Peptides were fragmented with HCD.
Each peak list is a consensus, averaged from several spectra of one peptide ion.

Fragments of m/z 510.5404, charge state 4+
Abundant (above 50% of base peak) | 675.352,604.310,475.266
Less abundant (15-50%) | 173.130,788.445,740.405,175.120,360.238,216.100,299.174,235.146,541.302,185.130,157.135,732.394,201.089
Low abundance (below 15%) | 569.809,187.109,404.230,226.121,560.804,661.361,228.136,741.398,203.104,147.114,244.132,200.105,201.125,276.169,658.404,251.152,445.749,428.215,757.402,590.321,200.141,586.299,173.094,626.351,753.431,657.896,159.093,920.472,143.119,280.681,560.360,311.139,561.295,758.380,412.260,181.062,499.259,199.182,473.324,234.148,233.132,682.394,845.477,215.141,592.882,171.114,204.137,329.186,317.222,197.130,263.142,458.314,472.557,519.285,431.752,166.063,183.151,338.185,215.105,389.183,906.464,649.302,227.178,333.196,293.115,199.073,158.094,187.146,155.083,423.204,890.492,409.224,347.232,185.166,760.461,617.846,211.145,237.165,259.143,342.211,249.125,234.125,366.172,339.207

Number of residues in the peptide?
The peptide is 18 residues long.

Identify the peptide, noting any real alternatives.
SIVRPEAHFTLLDSLGKR
Assignment confidence: 0.99

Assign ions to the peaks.
- 175.12: y1
- 360.24: y3
- 473.32: y4
- 237.17: y4++
- 560.36: y5
- 280.68: y5++
- 201.13: b2
- 682.39: b6
- 753.43: b7
- 890.49: b8
- 445.75: b8++
- 519.29: b9++
- 569.81: b10++
- 626.35: b11++
- 740.41: b13++
- 158.09: y1-NH3
- 329.19: y6-H2O++
- 560.80: b10-H2O++
- 561.30: b10-NH3++
- 173.13: a2
- 342.21: internal LLD

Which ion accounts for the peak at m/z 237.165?
That's y4++ at m/z 237.165, in other words the last 4 residues (LGKR), charge 2+.

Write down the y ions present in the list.
y1, y3, y4 and y5.

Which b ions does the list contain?
b2, b6, b7, b8, b9, b10, b11 and b13.

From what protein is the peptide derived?
Ribosomal RNA small subunit methyltransferase G (rsmG, P0A6U5), residues 84 to 101.